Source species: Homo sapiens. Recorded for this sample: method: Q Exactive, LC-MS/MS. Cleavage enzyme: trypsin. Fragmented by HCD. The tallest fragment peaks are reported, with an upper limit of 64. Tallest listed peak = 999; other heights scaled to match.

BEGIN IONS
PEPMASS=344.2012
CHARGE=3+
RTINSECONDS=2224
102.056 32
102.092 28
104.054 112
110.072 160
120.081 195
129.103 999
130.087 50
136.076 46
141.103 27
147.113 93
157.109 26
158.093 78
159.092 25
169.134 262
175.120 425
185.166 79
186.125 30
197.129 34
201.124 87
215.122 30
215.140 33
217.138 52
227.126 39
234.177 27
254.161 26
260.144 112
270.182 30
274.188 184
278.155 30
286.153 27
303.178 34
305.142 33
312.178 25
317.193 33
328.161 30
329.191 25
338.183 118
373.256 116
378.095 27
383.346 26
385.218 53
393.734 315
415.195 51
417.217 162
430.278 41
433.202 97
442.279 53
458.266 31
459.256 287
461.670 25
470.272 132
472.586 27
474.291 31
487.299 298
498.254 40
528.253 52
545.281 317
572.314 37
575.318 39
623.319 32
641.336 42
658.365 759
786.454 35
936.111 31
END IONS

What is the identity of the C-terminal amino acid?
Arginine (R).

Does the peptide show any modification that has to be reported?
Negative.

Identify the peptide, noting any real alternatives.
LMKLQNQR (almost certain, 99%)

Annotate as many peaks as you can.
104.054 M immonium, 157.109 y1-H2O, 158.093 y1-NH3, 175.120 y1, 217.138 a2, 260.144 internal MK, 286.153 y2-NH3, 303.178 y2, 385.218 y6-NH3^2, 393.734 y6^2, 417.217 y3, 459.256 y7^2, 528.253 y4-NH3, 545.281 y4, 641.336 y5-NH3, 658.365 y5, 786.454 y6

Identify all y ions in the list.
y1, y2, y3, y4, y5, y6 and y7.